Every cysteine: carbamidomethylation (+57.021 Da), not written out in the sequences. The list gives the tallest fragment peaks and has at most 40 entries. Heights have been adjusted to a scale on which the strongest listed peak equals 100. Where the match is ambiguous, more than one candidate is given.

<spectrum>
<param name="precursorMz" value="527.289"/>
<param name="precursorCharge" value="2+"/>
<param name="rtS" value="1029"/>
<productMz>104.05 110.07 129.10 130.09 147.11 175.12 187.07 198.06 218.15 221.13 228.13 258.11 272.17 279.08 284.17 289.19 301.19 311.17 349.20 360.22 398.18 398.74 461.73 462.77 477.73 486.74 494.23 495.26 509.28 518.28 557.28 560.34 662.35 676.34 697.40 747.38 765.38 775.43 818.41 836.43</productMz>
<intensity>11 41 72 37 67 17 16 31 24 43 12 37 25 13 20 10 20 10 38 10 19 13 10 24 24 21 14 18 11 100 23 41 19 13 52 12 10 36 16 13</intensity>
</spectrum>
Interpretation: EGAVHSIAAAK, 0.99
Monoisotopic mass: 1052.5615 Da | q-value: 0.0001 | Protein match: Uncharacterized protein (AXG93_2818s1310, A0A176VYI2) | Residues: 110-120 | Neutral mass: 1052.563 Da | Order taken from the database: S6-I7
Ion assignments: 147.11 -> y1, 218.15 -> y2, 289.19 -> y3, 360.22 -> y4, 560.34 -> y6, 697.40 -> y7, 349.20 -> y7^2, 398.74 -> y8^2, 462.77 -> y10^2, 187.07 -> b2, 258.11 -> b3, 494.23 -> b5, 765.38 -> b8, 836.43 -> b9, 129.10 -> y1-H2O, 130.09 -> y1-NH3, 676.34 -> b7-H2O, 747.38 -> b8-H2O, 818.41 -> b9-H2O, 518.28 -> precursor-H2O^2, 228.13 -> int GAV, 110.07 -> imm H

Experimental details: The analysed material came from Marchantia polymorpha. Sample details: run type: fraction series; material: thallus with rhizoids; pooled conditions: Tak-1, Tak-2, Mpfer-1, Mpmri-1; extract: strong cation exchange fractionation; fraction: SCX fraction 7. Digestion was done with trypsin. Spectra were recorded on Q Exactive Plus using HCD fragmentation.